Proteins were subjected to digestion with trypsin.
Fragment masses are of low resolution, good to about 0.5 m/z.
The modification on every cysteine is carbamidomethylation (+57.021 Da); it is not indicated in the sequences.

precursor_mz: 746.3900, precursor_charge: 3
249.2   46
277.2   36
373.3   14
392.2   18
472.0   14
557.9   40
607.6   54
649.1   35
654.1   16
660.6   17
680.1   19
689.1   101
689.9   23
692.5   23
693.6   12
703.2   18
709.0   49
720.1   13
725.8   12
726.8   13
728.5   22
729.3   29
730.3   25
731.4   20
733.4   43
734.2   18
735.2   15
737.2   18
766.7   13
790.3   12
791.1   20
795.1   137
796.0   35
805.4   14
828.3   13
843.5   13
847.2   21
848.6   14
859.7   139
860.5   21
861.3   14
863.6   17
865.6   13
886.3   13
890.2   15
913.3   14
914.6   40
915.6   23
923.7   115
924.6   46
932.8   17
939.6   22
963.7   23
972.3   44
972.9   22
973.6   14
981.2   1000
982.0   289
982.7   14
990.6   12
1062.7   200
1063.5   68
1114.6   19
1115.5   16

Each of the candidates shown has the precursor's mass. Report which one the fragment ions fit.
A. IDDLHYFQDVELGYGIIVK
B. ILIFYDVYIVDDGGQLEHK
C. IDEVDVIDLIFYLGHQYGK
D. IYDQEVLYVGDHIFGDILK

Choice D (IYDQEVLYVGDHIFGDILK).

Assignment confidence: very strong, 99%
Fragment assignments: y17++ (981.2) | y18++ (1062.7) | y15++ (859.7) | y14++ (795.1) | y16++ (923.7) | y12++ (689.1) | y11++ (607.6) | a2 (249.2) | y16-H2O++ (914.6) | y10++ (557.9) | b2 (277.2) | y6 (692.5) | b14++ (847.2) | y6 M+1 (693.6)